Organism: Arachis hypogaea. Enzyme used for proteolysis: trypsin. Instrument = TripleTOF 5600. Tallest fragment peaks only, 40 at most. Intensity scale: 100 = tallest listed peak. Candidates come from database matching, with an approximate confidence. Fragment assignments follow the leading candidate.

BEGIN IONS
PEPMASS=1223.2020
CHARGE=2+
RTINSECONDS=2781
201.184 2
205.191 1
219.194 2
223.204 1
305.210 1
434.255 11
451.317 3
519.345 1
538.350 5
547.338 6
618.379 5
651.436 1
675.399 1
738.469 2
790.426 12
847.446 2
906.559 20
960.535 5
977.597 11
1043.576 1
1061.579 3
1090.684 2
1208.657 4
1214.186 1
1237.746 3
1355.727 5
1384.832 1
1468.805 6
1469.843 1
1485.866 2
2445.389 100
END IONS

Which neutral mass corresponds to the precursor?
It comes to 2444.389 Da, via (m/z − 1.00728) × 2.

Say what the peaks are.
451.32: y1 +K(itraq8)
538.35: y2 +S
651.44: y3 +I
738.47: y4 +S
906.56: y6 +PA
977.60: y7 +A
1090.68: y8 +I
1237.75: y9 +F
1384.83: y10 +F
1485.87: y11 +T
434.26: b1 +(itraq8)-E
547.34: b2 +I
618.38: b3 +A
675.40: b4 +G
790.43: b5 +D
847.45: b6 +G
960.54: b7 +L
1061.58: b8 +T
1208.66: b9 +F
1355.73: b10 +F
1468.81: b11 +I
1043.58: b8-H2O
519.35: a2
1214.19: precursor-H2O++
2445.39: precursor

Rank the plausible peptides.
(itraq8)-EIAGDGLTFFIAPASISK(itraq8) (prob. 99%)

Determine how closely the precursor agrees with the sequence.
The theoretical value, m/z 1223.1961, yields a relative error of +4.8 ppm.

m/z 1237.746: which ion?
m/z 1237.746 is identified as y9, representing the last 9 residues (FIAPASISK), charge 1+.